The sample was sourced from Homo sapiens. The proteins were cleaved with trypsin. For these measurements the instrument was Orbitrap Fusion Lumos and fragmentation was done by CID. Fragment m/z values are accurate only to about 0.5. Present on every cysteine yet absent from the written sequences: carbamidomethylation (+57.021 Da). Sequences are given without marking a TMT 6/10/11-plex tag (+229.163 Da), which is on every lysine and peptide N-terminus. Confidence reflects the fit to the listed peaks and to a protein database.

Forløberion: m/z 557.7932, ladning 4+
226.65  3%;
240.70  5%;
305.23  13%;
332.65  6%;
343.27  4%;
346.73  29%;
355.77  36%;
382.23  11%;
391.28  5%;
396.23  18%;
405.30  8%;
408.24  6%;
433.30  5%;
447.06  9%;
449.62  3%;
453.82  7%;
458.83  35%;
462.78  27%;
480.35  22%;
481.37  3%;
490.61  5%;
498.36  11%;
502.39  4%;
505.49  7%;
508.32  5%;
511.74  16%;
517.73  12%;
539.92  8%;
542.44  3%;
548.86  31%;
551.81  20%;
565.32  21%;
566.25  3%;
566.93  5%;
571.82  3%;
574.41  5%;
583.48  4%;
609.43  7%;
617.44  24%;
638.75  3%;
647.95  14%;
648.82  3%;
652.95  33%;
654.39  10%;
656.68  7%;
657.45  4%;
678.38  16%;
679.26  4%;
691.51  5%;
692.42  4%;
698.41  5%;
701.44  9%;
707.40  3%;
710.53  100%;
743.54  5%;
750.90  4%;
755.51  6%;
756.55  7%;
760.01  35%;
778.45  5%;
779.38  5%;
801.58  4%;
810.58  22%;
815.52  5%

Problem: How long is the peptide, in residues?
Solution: Its length is 17 residues.

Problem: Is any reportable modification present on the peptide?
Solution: Nope.

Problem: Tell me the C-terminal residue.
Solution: Arginine (R)

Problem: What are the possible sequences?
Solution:
#1 LHETVDATSETHIYQVR (prob. 99%)

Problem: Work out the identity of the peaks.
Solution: 305.23 (b3++), 343.27 (b1+), 355.77 (b4++), 405.30 (b5++), 458.83 (y7++), 462.78 (b6++), 480.35 (b2+), 481.37 (b2+ isotope), 498.36 (b7++), 517.73 (b12+++), 548.86 (b8++), 565.32 (y4+), 566.25 (y4+ isotope), 566.93 (y9++), 609.43 (b3+), 617.44 (y10++), 647.95 (b10-H2O++), 652.95 (y11++), 678.38 (y5+), 679.26 (y5+ isotope), 701.44 (y12-H2O++), 707.40 (b11++), 710.53 (y12++ or b4+), 760.01 (y13++), 810.58 (y14++), 815.52 (y6+)

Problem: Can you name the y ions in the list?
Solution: y4, y5, y6, y7, y9, y10, y11, y13 and y14.

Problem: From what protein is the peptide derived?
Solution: Cleavage and polyadenylation specificity factor subunit 2 (CPSF2, Q9P2I0), residues 593 to 609.

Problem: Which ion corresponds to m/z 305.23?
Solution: The peak at m/z 305.23 is b3++: the first 3 residues (LHE), charge 2+.

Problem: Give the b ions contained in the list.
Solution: b1, b2, b3, b4, b5, b6, b7, b8, b11 and b12.